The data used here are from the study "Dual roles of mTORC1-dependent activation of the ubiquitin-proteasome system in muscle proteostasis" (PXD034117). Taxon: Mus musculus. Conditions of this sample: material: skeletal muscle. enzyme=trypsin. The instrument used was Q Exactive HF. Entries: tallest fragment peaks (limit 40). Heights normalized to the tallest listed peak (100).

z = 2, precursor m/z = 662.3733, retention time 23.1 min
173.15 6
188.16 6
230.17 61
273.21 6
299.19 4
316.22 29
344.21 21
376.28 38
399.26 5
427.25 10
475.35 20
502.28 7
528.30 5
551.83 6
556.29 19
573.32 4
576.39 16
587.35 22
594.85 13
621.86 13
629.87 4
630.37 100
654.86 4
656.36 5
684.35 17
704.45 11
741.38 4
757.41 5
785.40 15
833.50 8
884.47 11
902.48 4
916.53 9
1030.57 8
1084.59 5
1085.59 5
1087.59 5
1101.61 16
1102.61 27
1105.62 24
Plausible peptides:
- [TMT6plex]-NM[Oxidation]EQTVK[TMT6plex] | high, 99%
Modifications: a TMT 6/10/11-plex tag on the N-terminus, oxidation on M2 and a TMT 6/10/11-plex tag on K7
Molecular formula: C50[13C]8H100N12[15N]2O18S
Calculated mass: 1322.7270 Da
Error: +3.8 ppm
Explained intensity: 64%
Backbone bonds with an ion: 6 of 6
Neutral mass: 1322.732 Da
Order taken from the database: none
Fragment annotation: 230.17: whole tag, 316.22: a1, 344.21: b1, 376.28: y1, 427.25: b2-CH4SO, 475.35: y2, 556.29: b3-CH4SO, 576.39: y3, 630.37: parent-CH4SO^2, 684.35: b4-CH4SO, 704.45: y4, 785.40: b5-CH4SO, 833.50: y5, 884.47: b6-CH4SO, 916.53: y6-CH4SO